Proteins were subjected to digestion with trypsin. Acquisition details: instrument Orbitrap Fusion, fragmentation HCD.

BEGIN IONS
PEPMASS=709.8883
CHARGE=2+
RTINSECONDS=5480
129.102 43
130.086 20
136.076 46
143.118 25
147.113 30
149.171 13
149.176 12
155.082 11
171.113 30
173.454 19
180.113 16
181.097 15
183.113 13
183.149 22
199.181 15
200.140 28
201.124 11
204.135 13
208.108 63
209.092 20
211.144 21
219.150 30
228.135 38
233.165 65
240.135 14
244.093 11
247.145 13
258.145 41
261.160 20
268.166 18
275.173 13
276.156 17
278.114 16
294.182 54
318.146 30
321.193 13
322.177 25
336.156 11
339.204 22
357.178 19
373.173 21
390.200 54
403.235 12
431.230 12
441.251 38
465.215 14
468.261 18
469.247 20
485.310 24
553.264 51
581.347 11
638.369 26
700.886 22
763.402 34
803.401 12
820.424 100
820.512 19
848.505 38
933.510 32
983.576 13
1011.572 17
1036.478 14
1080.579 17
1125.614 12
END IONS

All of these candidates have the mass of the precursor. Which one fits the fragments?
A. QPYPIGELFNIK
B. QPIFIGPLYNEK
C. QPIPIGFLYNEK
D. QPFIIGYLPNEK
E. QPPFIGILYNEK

(B)
b and y ions matched in the spectrum: 1 for A, 9 for B, 6 for C, 6 for D and 4 for E.

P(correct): 0.99
Identified fragments:
- y(1), 147.113
- y(2), 276.156
- y(3), 390.200
- y(4), 553.264
- y(6), 763.402
- y(7), 820.424
- y(8), 933.510
- y(9), 1080.579
- b(3), 339.204
- y(1)-H2O, 129.102
- y(1)-NH3, 130.086
- y(2)-H2O, 258.145
- y(3)-NH3, 373.173
- y(7)-NH3, 803.401
- b(2)-H2O, 208.108
- b(2)-NH3, 209.092
- b(3)-H2O, 321.193
- b(3)-NH3, 322.177
- b(4)-H2O, 468.261
- b(4)-NH3, 469.247
- b(5)-H2O, 581.347
- b(6)-H2O, 638.369
- b(8)-H2O, 848.505
- b(9)-H2O, 1011.572
- b(10)-H2O, 1125.614
- precursor-H2O++, 700.886
- int IG-CO, 143.118
- int GP, 155.082
- int IG, 171.113
- int PI-CO, 183.149
- int PI, 211.144
- int IF-CO, 233.165
- int NE, 244.093
- int IF, 261.160
- int IGP, 268.166
- int YN, 278.114
- int GPLY, 431.230
- imm Y, 136.076